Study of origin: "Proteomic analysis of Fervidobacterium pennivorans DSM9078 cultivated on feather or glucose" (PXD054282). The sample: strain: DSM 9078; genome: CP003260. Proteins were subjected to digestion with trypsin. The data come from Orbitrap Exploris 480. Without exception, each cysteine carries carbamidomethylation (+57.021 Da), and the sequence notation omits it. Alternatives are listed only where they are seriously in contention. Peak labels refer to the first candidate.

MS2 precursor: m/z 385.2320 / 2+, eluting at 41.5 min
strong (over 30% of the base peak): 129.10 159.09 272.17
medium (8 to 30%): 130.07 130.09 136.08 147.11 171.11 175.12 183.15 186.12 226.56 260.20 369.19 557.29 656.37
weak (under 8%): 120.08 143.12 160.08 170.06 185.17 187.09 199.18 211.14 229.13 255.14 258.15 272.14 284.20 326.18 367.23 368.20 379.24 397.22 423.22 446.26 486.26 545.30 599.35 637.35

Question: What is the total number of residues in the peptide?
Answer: Peptide length = 7 residues.

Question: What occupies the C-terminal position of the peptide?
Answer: R, arginine.

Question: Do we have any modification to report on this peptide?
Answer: None.

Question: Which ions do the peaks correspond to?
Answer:
y1 +R	175.12
y2 +P	272.17
y4 +VD	486.26
y5 +L	599.35
y6 +G	656.37
b2 +LG	171.11
b3 +L	284.20
y2-NH3	255.14
y3-H2O	369.19
a2	143.12

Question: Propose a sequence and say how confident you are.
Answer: LGLVDPR - almost certain, 98%

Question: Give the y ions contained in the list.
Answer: y1, y2, y4, y5 and y6.

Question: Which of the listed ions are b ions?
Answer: b2 and b3.